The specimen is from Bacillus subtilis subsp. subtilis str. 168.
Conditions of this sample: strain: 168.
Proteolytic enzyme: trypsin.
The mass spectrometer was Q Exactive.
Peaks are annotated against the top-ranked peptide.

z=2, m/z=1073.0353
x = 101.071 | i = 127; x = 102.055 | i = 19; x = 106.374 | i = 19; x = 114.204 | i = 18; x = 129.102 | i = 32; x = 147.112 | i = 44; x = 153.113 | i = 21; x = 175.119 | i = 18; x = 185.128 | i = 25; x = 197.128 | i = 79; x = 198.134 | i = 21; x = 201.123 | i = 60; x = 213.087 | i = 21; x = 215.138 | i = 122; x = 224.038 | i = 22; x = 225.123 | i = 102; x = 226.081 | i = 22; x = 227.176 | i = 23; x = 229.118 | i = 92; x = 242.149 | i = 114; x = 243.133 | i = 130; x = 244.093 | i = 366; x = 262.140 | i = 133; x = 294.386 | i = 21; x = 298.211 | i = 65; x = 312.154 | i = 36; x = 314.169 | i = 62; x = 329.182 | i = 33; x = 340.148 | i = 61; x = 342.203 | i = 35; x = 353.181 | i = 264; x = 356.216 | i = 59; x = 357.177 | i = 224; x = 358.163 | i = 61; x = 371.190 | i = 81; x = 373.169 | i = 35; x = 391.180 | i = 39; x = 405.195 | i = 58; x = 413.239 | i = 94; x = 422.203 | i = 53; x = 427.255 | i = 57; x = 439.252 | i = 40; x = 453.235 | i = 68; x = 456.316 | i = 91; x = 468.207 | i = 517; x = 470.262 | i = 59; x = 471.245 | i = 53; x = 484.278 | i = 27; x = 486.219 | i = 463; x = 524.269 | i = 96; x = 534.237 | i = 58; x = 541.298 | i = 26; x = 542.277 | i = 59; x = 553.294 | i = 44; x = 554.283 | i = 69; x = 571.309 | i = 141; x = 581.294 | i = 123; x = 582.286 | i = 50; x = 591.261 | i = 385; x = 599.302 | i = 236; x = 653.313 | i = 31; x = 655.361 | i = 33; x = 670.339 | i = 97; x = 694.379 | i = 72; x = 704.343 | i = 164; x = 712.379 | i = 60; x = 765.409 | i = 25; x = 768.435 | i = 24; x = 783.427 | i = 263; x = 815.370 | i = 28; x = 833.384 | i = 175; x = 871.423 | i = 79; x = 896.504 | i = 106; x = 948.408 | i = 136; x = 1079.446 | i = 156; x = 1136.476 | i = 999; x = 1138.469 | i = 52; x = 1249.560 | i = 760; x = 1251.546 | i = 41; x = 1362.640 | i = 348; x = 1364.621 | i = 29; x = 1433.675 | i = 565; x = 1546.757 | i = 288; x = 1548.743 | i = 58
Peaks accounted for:
m/z 101.071: imm. Q
m/z 102.055: a1
m/z 129.102: y1-H2O
m/z 147.112: y1
m/z 185.128: int. IA
m/z 201.123: int. DI-CO
m/z 215.138: a2
m/z 225.123: b2-H2O
m/z 227.176: int. II
m/z 229.118: int. DI
m/z 242.149: int. LQ
m/z 243.133: b2
m/z 244.093: int. QD
m/z 262.140: y2
m/z 298.211: int. IIA
m/z 314.169: int. LGE(+14.02)
m/z 342.203: int. DII
m/z 353.181: b3-H2O
m/z 357.177: int. LQD
m/z 371.190: b3
m/z 373.169: y3-H2O
m/z 391.180: y3
m/z 413.239: int. DIIA
m/z 468.207: b4-H2O
m/z 470.262: int. LQDI
m/z 486.219: b4
m/z 534.237: y4
m/z 571.309: a5
m/z 581.294: b5-H2O
m/z 591.261: y5
m/z 599.302: b5
m/z 694.379: b6-H2O
m/z 704.343: y6
m/z 712.379: b6
m/z 765.409: b7-H2O
m/z 783.427: b7
m/z 815.370: y7-H2O
m/z 833.384: y7
m/z 896.504: b8
m/z 948.408: y8
m/z 1079.446: y9
m/z 1136.476: y10
m/z 1249.560: y11
m/z 1362.640: y12
m/z 1433.675: y13
m/z 1546.757: y14
First choice: ELQDIIAILGMDELGE(+14.02)EDK 70%; alternatively ELQDIIAILGMDELGEE(+14.02)DK 15%
The doubt is over which residue is modified.
Taxon: Bacillus subtilis